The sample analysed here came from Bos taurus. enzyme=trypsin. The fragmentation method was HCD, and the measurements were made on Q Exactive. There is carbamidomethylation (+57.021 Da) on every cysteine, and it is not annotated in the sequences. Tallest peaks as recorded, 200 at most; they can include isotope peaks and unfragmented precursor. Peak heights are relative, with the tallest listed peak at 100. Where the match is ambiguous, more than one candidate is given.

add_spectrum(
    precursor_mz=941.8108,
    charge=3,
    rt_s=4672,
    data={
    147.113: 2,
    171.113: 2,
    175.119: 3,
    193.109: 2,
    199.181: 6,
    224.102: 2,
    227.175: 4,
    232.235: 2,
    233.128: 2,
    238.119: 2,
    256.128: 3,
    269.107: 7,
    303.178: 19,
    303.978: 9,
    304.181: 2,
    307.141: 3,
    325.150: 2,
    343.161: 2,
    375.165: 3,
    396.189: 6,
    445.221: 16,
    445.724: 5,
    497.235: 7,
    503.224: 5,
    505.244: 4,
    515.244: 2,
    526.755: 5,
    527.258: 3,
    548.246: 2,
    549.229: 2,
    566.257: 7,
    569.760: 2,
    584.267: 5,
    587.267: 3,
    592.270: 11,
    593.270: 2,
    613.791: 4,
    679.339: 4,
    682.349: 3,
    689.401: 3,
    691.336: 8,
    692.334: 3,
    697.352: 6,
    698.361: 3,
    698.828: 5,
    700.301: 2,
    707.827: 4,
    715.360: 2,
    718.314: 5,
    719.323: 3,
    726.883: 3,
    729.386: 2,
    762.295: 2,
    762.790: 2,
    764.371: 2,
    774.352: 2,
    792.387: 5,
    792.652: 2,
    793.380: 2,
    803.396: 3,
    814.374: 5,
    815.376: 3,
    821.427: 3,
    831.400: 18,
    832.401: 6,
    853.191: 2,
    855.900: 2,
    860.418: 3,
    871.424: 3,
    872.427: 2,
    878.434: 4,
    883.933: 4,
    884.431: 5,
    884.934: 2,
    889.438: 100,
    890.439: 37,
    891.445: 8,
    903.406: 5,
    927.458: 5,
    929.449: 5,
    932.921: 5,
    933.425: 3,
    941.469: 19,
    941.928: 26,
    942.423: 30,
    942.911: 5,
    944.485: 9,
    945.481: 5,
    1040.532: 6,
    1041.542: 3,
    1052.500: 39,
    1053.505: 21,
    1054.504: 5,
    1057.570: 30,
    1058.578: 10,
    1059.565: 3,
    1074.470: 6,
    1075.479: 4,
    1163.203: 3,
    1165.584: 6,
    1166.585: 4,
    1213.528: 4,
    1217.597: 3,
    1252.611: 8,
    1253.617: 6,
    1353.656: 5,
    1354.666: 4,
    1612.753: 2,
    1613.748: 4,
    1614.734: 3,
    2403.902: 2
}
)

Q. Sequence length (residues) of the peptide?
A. 26 residues in total.

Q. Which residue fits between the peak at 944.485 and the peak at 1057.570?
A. It works out to 113.085, which fits leucine or isoleucine (L/I) (residue mass 113.084).

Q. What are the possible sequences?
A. IIPYNQSQLPGTSATSLYPTVSSDQR (very strong, 99%)

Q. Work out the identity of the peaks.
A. 175.119 [y(1)], 199.181 [a(2)], 227.175 [b(2)], 238.119 [int(PGT-H2O)], 256.128 [int(PGT)], 303.178 [y(2)], 304.181 [y(2) M+1], 343.161 [int(PGTS)], 375.165 [int(PYN)], 445.221 [y(8)++], 445.724 [y(8)++ M+1], 503.224 [int(PYNQ)], 505.244 [y(4)], 515.244 [int(PGTSAT)], 526.755 [y(9)++], 527.258 [y(9)++ M+1], 587.267 [int(PTVSSD)], 592.270 [y(5)], 593.270 [y(5) M+1], 691.336 [y(6)], 692.334 [y(6) M+1], 718.314 [int(PYNQSQ)], 719.323 [int(PYNQSQ) M+1], 729.386 [b(6)], 792.387 [y(7)], 871.424 [y(8)-H2O], 872.427 [y(8)-H2O M+1], 883.933 [y(17)++], 884.431 [y(17)++ M+1], 884.934 [y(17)++ M+2], 889.438 [y(8)], 890.439 [y(8) M+1], 891.445 [y(8) M+2], 927.458 [b(8)-NH3], 944.485 [b(8)], 945.481 [b(8) M+1], 1040.532 [b(9)-NH3], 1041.542 [b(9)-NH3 M+1], 1052.500 [y(9)], 1053.505 [y(9) M+1], 1054.504 [y(9) M+2], 1057.570 [b(9)], 1058.578 [b(9) M+1], 1165.584 [y(10)], 1166.585 [y(10) M+1], 1252.611 [y(11)], 1253.617 [y(11) M+1], 1353.656 [y(12)], 1354.666 [y(12) M+1]

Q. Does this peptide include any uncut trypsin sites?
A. No missed sites.